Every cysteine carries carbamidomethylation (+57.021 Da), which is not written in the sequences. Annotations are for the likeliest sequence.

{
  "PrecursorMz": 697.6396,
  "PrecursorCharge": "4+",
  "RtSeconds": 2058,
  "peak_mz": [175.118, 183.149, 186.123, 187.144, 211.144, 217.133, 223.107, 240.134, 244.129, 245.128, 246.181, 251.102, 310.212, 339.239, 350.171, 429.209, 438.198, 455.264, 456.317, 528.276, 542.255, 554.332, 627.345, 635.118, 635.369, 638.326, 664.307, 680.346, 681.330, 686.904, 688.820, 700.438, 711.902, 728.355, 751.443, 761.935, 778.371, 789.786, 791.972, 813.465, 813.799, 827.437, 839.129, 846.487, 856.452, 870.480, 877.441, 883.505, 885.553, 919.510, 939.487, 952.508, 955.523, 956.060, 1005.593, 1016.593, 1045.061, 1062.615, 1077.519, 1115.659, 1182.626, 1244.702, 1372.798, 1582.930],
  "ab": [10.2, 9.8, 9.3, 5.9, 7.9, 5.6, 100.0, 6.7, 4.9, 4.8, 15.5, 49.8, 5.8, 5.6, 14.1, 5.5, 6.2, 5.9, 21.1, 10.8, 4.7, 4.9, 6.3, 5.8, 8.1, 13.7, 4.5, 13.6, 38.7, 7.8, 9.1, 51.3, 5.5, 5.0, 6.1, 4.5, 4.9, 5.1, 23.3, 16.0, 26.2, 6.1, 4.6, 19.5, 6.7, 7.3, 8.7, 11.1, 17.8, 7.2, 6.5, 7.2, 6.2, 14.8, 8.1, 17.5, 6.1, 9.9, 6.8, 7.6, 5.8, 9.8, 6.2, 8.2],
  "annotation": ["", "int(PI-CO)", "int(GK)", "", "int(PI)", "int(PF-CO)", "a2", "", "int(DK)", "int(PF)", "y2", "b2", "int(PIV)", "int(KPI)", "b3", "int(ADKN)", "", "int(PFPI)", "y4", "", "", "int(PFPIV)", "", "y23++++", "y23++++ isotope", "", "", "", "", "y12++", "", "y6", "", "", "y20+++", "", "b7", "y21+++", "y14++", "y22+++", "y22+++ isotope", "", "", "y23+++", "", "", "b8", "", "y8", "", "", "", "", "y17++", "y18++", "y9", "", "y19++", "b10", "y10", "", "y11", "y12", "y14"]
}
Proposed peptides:
1. SYVADKNVAEKPIKEVMGKPFPIVK [secure, 99%]
Modified residues: none
Molecular formula: C129H211N31O35S
Mass error: -4.0 ppm
Backbone bonds with an ion: 17 of 24
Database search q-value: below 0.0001
Protein: Cystathionine beta-synthase (Fjoh_1927, A5FIK4)
Residues: 388-412
Taxon: Flavobacterium johnsoniae
Precursor neutral mass: 2786.529 Da
Order taken from the database: S1-Y2, A9-E10, P12-I13, G18-K19, P20-F21, P22-I23, V24-K25

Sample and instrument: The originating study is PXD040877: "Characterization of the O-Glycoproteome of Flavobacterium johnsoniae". The sample was prepared from Flavobacterium johnsoniae UW101. Recorded for this sample: strain: UW101; extract: SDS-PAGE gel bands, trypsin digest. Digestion of the proteins employed trypsin. What were the spectra measured on? Orbitrap Fusion Lumos.